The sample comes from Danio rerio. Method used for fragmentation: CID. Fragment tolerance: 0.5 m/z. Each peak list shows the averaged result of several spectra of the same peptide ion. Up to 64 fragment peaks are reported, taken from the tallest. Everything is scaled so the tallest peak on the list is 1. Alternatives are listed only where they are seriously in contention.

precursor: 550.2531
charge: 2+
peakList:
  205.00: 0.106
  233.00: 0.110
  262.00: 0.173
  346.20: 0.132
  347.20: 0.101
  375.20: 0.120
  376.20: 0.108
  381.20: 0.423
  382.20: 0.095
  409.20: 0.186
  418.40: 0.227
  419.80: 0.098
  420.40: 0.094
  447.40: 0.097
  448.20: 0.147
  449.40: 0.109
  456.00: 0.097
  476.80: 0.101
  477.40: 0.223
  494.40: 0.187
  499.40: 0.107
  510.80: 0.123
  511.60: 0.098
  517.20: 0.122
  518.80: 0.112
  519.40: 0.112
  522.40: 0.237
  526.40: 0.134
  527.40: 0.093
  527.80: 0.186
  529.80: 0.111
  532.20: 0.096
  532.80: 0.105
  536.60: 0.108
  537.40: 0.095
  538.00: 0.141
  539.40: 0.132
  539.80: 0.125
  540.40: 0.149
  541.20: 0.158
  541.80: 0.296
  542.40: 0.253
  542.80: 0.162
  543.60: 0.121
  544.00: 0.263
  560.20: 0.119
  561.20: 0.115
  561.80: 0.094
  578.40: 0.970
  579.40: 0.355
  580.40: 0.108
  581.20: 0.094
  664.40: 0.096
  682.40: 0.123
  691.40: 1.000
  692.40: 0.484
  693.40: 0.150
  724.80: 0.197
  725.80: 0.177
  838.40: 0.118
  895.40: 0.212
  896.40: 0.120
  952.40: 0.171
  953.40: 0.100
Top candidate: FGGFLC(+57.02)NER (99%)
Modified residues: carbamidomethylation on C6
Elemental formula: C48H70N14O14S
Calculated mass: 1098.4917 Da
Intensity explained: 43%
Bond coverage: 6 of 8
Peak assignments: 205.00 -> b2, 262.00 -> b3, 409.20 -> b4, 418.40 -> y3, 522.40 -> b5, 541.20 -> prec-H2O++, 578.40 -> y4, 579.40 -> y4 M+1, 664.40 -> b6-H2O, 682.40 -> b6, 691.40 -> y5, 692.40 -> y5 M+1, 838.40 -> y6, 895.40 -> y7, 896.40 -> y7 M+1, 952.40 -> y8, 953.40 -> y8 M+1